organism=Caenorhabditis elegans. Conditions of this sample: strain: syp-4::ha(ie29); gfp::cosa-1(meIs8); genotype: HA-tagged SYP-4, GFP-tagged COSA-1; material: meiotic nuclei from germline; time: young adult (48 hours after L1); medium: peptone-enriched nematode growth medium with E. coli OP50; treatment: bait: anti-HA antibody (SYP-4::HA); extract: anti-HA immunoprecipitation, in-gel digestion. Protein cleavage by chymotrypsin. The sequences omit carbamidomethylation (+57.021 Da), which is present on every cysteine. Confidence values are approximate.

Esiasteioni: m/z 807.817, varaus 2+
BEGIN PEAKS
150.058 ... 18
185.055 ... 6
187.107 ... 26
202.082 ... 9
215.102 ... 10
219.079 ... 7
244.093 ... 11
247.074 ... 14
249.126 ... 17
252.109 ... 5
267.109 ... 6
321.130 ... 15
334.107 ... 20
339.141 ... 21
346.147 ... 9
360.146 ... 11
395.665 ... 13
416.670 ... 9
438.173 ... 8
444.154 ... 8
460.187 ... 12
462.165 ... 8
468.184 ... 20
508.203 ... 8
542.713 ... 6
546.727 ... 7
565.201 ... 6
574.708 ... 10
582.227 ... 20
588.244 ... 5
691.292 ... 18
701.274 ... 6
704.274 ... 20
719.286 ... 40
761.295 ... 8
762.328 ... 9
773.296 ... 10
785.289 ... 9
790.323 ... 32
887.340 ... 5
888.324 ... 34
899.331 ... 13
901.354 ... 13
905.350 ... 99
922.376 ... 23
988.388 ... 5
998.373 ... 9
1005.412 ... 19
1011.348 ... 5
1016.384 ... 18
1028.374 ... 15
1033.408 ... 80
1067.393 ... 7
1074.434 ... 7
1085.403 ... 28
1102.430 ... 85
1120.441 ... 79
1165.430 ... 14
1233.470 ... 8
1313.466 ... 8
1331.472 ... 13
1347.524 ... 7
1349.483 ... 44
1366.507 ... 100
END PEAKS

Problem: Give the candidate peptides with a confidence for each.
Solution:
#1 SNHENHADQSMDVM: near certain, 99%

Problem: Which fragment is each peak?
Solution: 1366.507: b12 | 905.350: b8 | 1102.430: b10-H2O | 1033.408: b9 | 1120.441: b10 | 1349.483: b12-NH3 | 719.286: b6 | 888.324: b8-NH3 | 790.323: b7 | 187.107: int DV-CO | 339.141: b3 | 582.227: b5 | 468.184: b4 | 334.107: int SMD | 1005.412: a9 | 691.292: a6 | 1016.384: b9-NH3 | 150.058: y1 | 249.126: y2 | 321.130: b3-H2O | 247.074: int MD | 395.665: b7++ | 244.093: int EN | 215.102: int DV | 773.296: b7-NH3 | 762.328: a7 | 202.082: b2 | 462.165: int DQSM | 438.173: int NHAD | 1233.470: b11-H2O | 508.203: b9-H2O++ | 219.079: int SM | 185.055: b2-NH3 | 565.201: b5-NH3 | 701.274: b6-H2O | 267.109: int HE | 252.109: int NH | 887.340: b8-H2O

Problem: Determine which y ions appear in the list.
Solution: y1 and y2.